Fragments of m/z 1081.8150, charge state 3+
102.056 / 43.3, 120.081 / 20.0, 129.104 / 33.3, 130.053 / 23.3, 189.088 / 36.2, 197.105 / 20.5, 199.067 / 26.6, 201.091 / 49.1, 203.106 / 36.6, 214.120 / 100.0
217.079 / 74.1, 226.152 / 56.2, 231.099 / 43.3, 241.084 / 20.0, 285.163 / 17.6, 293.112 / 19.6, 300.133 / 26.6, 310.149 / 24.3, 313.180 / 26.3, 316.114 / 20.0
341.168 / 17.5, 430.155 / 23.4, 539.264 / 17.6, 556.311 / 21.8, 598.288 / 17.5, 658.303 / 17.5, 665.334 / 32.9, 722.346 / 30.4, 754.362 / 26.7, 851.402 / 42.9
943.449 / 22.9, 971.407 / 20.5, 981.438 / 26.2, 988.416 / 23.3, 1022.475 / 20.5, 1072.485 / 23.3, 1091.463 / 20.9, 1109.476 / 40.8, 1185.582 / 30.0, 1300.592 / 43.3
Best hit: VNVKDSEGNEIDPKEYFGEEEVAETESEA
How sure: 60%
Other possibilities: something unlisted, probability 40%
Measured neutral mass: 3242.423 Da
Peak labels: 102.06 -> immonium E, 120.08 -> immonium F, 201.09 -> y2-H2O, 214.12 -> b2, 316.11 -> int GEE, 430.16 -> int EGNE, 556.31 -> b5, 665.33 -> int PKEYF, 754.36 -> b7-H2O, 943.45 -> b9, 1072.49 -> b10, 1185.58 -> b11, 1300.59 -> b12

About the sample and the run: The sample is from Corynebacterium glutamicum ATCC 13032. Experimental condition: strain: ATCC 13032; genotype: wild type; material: cells; medium: glucose minimal medium; time: late exponential phase; treatment: regular iron; dose: 36 µM iron. Proteolysis was carried out with trypsin. For these measurements the instrument was TripleTOF 6600.